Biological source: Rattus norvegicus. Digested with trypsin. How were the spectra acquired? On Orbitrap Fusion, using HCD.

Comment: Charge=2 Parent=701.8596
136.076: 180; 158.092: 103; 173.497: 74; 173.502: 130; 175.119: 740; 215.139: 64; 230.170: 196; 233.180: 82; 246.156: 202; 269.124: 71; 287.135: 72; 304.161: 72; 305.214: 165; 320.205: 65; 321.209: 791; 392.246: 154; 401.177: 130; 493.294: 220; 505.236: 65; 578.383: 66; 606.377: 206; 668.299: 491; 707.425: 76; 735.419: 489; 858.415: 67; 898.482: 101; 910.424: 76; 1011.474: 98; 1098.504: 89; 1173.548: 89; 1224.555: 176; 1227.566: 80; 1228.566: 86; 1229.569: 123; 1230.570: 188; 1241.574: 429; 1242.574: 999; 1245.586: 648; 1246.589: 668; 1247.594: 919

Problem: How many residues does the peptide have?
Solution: Residue count: 9.

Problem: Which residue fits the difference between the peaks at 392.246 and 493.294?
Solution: A residue mass of 101.048, that of threonine (T), matches the observed gap of 101.048.

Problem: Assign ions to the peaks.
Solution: 175.119 = y1 | 304.161 = y2 | 505.236 = y4 | 668.299 = y5 | 910.424 = y7 | 1011.474 = y8 | 392.246 = b1 | 493.294 = b2 | 606.377 = b3 | 735.419 = b4 | 898.482 = b5 | 158.092 = y1-NH3 | 287.135 = y2-NH3 | 401.177 = y3-NH3 | 578.383 = a3 | 707.425 = a4 | 136.076 = immonium Y | 305.214 = tag ion

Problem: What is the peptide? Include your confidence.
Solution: [TMTpro]-STLEYSNER (firm, 99%)

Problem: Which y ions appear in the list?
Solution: y1, y2, y4, y5, y7 and y8.

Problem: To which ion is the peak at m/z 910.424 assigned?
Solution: The signal at m/z 910.424 corresponds to y7, namely the last 7 residues (LEYSNER), charge 1+.